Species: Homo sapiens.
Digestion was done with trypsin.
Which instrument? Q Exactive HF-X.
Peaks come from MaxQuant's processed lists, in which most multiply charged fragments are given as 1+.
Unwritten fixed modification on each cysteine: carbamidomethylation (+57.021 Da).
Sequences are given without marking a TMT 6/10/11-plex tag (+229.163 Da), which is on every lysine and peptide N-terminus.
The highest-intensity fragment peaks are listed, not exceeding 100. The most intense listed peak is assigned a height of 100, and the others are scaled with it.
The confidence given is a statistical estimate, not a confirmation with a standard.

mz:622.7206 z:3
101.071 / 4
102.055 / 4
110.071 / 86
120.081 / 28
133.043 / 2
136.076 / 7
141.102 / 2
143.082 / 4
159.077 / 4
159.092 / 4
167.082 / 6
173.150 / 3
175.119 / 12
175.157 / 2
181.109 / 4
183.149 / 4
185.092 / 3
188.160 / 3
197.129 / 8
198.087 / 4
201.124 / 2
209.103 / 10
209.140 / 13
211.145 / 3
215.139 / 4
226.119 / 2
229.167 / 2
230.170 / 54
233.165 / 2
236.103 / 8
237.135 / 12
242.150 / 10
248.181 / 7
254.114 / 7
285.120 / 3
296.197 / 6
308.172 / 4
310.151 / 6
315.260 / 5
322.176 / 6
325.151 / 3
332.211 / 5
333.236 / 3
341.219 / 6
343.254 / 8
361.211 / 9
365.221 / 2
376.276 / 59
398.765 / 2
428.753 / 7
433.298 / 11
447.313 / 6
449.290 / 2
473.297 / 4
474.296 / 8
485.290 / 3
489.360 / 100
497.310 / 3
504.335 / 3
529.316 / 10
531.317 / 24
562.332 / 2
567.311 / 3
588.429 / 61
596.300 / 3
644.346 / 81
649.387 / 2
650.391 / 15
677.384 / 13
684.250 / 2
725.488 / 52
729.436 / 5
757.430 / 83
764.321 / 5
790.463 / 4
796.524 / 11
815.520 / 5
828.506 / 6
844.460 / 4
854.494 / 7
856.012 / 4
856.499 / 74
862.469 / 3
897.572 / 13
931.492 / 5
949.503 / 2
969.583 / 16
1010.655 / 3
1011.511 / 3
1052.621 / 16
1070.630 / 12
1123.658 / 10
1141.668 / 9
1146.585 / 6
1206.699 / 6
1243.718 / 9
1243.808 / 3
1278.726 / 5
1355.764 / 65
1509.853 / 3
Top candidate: LGEDIVITAHVLK
Certainty: 99%
Formula: C80[13C]8H150N18[15N]2O23 | Error: +0.4 ppm | Cleavages seen: 11 of 12 | Precursor neutral mass: 1865.140 Da
Peaks accounted for: 102.055 = imm. E, 110.071 = imm. H, 181.109 = int AH-CO, 197.129 = int IT-H2O, 209.103 = int AH, 209.140 = int HV-CO, 215.139 = int IT, 230.170 = tag ion, 237.135 = int HV, 308.172 = int AHV, 310.151 = int TAH, 315.260 = a1, 343.254 = b1, 376.276 = y1, 398.765 = y5 2+, 449.290 = y6 2+, 489.360 = y2, 529.316 = b3, 588.429 = y3, 644.346 = b4, 725.488 = y4, 729.436 = a5, 757.430 = b5, 796.524 = y5, 828.506 = a6, 856.499 = b6, 897.572 = y6, 969.583 = b7, 1010.655 = y7, 1052.621 = b8-H2O, 1070.630 = b8, 1123.658 = b9-H2O, 1141.668 = b9, 1278.726 = b10